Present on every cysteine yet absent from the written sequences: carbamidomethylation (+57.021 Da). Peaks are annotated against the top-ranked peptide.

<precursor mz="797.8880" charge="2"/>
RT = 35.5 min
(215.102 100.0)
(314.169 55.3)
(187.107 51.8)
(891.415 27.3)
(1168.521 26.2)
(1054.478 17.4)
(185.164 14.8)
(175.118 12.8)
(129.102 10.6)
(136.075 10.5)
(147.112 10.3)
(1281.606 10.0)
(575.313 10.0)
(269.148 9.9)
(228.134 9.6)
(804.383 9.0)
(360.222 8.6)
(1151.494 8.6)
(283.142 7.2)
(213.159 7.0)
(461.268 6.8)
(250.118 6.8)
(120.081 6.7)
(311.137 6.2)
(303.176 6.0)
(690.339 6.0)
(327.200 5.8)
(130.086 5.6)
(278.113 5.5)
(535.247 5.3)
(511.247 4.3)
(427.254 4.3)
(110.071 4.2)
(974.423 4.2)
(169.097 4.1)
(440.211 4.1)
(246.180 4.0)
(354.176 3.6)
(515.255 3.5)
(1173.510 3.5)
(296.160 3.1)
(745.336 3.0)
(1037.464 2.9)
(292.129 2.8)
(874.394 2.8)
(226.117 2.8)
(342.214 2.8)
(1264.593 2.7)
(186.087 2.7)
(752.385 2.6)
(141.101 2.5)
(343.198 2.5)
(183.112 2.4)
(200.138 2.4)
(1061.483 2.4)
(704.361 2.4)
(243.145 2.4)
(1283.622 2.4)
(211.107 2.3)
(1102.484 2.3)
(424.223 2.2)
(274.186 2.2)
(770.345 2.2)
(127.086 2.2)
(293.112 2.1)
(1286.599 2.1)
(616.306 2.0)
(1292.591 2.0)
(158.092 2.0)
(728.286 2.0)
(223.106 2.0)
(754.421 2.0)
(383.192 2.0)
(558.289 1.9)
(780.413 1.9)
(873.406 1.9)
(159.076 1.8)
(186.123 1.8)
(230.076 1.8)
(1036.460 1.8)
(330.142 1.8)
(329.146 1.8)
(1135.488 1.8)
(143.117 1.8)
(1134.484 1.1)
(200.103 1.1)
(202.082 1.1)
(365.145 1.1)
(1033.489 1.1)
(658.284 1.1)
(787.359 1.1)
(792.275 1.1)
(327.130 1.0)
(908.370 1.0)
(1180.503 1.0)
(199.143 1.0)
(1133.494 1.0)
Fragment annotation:
y1-H2O 129.10
y1-NH3 130.09
immonium Y 136.08
y1 147.11
VI-CO internal 185.16
a2 187.11
VV internal 199.14
IN-CO internal 200.14
SN internal 202.08
VI internal 213.16
b2 215.10
IN internal 228.13
ND internal 230.08
y2 246.18
NY-CO internal 250.12
NY internal 278.11
b3-H2O 296.16
b3 314.17
VIN internal 327.20
NTN internal 330.14
y3-H2O 342.21
y3-NH3 343.20
y3 360.22
NYS internal 365.15
b4 427.25
y4 461.27
y5-NH3 558.29
y5 575.31
y6 690.34
b6 704.36
y7-NH3 787.36
y7 804.38
y8-H2O 873.41
y8-NH3 874.39
y8 891.42
y9-H2O 1036.46
y9 1054.48
y10-NH3 1151.49
y10 1168.52
y11 1281.61
Peptide candidates:
#1 DVVINYSNDNTNVK | 0.99
Formula: C67H107N19O26
Theoretical neutral mass: 1593.7635 Da
Share of listed intensity explained: 73%
Backbone bonds with an ion: 12 of 13
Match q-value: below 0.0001
Source protein: Gfo/Idh/MocA-like oxidoreductase N-terminal domain-containing protein (PHATRDRAFT_49287, B7GA38)

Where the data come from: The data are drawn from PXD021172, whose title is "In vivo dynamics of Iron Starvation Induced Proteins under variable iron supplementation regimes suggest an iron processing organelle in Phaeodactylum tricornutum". Taxon: Phaeodactylum tricornutum. Cells grown in Mf medium, then 3 days iron-deficient ± 1 µM Ga(III)-DFCH; sonication with digitonin, acetone precipitation, trypsin digestion, ZipTip desalting; nanoLC C18 50 cm, 2 h gradient, Q Exactive Plus, HCD Top20 DDA. Experimental condition: material: cells. The digestion used trypsin. The measurements were made on Q Exactive Plus.